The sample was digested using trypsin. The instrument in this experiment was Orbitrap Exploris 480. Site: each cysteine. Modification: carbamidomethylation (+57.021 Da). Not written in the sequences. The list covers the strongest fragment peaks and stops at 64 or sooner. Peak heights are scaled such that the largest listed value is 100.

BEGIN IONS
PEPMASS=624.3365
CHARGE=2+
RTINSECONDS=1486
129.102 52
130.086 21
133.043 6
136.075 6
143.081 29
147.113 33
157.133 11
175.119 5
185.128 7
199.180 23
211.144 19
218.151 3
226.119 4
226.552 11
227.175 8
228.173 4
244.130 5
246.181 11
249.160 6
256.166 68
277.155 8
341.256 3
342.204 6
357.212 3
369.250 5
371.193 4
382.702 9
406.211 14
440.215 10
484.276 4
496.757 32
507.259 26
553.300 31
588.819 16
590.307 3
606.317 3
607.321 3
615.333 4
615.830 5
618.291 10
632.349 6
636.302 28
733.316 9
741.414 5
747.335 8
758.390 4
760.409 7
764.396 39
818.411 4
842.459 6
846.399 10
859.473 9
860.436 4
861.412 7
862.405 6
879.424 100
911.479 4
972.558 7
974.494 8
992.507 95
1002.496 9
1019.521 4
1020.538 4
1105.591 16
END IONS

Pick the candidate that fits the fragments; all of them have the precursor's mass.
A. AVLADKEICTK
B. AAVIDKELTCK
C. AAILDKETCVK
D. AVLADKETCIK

C - AAILDKETCVK.

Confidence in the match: 99%
Fragment matches: [(147.113, "y1+"), (246.181, "y2+"), (406.211, "y3+"), (507.259, "y4+"), (636.302, "y5+"), (764.396, "y6+"), (382.702, "y6++"), (879.424, "y7+"), (440.215, "y7++"), (992.507, "y8+"), (496.757, "y8++"), (1105.591, "y9+"), (553.300, "y9++"), (588.819, "y10++"), (143.081, "b2+"), (256.166, "b3+"), (369.250, "b4+"), (484.276, "b5+"), (741.414, "b7+"), (842.459, "b8+"), (1002.496, "b9+"), (129.102, "y1-H2O+"), (130.086, "y1-NH3+"), (618.291, "y5-H2O+"), (861.412, "y7-H2O+"), (862.405, "y7-NH3+"), (974.494, "y8-H2O+"), (228.173, "a3+"), (341.256, "a4+"), (615.333, "p-H2O++"), (157.133, "internal-AI-CO"), (185.128, "internal-AI"), (199.180, "internal-IL-CO"), (227.175, "internal-IL"), (244.130, "internal-DK"), (342.204, "internal-ILD"), (357.212, "internal-LDK"), (133.043, "imm C(cam)"), (615.830, "p-H2O++ isotope")]